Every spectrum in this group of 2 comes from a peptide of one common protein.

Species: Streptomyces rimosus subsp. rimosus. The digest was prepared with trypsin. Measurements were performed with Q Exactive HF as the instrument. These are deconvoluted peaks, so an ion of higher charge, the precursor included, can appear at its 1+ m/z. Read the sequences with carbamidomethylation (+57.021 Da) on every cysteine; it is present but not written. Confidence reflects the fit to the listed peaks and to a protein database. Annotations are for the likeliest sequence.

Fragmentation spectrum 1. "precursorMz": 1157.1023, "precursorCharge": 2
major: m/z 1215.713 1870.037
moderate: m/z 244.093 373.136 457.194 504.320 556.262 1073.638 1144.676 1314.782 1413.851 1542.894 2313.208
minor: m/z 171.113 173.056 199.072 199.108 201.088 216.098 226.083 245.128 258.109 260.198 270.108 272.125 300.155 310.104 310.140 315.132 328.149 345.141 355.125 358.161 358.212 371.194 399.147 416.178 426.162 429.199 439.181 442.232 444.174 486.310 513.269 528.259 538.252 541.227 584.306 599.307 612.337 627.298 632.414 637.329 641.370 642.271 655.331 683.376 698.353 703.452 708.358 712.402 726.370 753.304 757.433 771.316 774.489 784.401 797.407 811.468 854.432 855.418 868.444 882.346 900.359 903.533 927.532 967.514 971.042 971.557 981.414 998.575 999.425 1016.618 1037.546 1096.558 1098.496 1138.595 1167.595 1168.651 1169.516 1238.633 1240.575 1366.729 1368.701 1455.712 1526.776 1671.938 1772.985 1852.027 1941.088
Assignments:
mz,ion
260.198,y_2 +IK
504.320,y_4 +PF
632.414,y_5 +K
703.452,y_6 +A
774.489,y_7 +A
903.533,y_8 +E
1016.618,y_9 +L
1073.638,y_10 +G
1144.676,y_11 +A
1215.713,y_12 +A
1314.782,y_13 +V
1413.851,y_14 +V
1542.894,y_15 +E
1671.938,y_16 +E
1772.985,y_17 +T
1870.037,y_18 +P
1941.088,y_19 +A
971.042,y_19²⁺
173.056,b_2 +DG
244.093,b_3 +A
373.136,b_4 +E
444.174,b_5 +A
541.227,b_6 +P
642.271,b_7 +T
771.316,b_8 +E
900.359,b_9 +E
999.425,b_10 +V
1098.496,b_11 +V
1240.575,b_13 +AA
486.310,y_4-H2O
1852.027,y_18-H2O
226.083,b_3-H2O
355.125,b_4-H2O
426.162,b_5-H2O
753.304,b_8-H2O
882.346,b_9-H2O
981.414,b_10-H2O
216.098,a_3
345.141,a_4
416.178,a_5
2313.208,precursor
171.113,internal VA
199.108,internal PT
201.088,internal AE
245.128,internal PF
258.109,internal GAE
272.125,internal AEA
300.155,internal GLE
310.140,internal PTE-H2O
328.149,internal PTE
358.161,internal EEV
358.212,internal PFI
371.194,internal AGLE
457.194,internal PTEE
556.262,internal PTEEV
655.331,internal PTEEVV
Sequence: DGAEAPTEEVVAAGLEAAKPFIK [99%]

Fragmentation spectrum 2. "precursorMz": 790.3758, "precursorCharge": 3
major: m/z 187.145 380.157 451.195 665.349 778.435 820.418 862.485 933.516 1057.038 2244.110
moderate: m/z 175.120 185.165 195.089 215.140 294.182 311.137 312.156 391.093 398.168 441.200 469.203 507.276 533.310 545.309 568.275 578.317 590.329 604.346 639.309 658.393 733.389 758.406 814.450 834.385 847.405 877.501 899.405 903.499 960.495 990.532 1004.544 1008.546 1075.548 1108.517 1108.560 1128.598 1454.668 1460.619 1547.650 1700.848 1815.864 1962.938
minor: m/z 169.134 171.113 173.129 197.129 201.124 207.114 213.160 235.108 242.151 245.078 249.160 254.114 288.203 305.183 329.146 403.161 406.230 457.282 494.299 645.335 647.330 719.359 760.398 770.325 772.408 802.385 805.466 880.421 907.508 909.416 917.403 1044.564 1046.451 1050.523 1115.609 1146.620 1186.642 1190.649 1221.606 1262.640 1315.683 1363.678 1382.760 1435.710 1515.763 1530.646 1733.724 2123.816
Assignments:
mz,ion
305.183,y_3 +ASK
406.230,y_4 +T
507.276,y_5 +T
578.317,y_6 +A
665.349,y_7 +S
778.435,y_8 +L
877.501,y_9 +V
1008.546,y_10 +M
1454.668,y_14
254.114,b_3 +(-17.03)-QAA
311.137,b_4 +G
398.168,b_5 +S
469.203,b_6 +A
568.275,b_7 +V
639.309,b_8 +A
802.385,b_9 +Y
647.330,y_7-H2O
990.532,y_10-H2O
380.157,b_5-H2O
451.195,b_6-H2O
242.151,internal AVA
Sequence: (-17.03)-QAAGSAVAYLDDDTMVLSATTASK [99%]

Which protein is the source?
Polyribonucleotide nucleotidyltransferase (pnp, A0ABY3YWZ8).

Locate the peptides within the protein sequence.
QAAGSAVAYLDDDTMVLSATTASK (32-55), DGAEAPTEEVVAAGLEAAKPFIK (215-237).

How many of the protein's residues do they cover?
The sequence coverage is 47 of 736 residues, equal to 6%.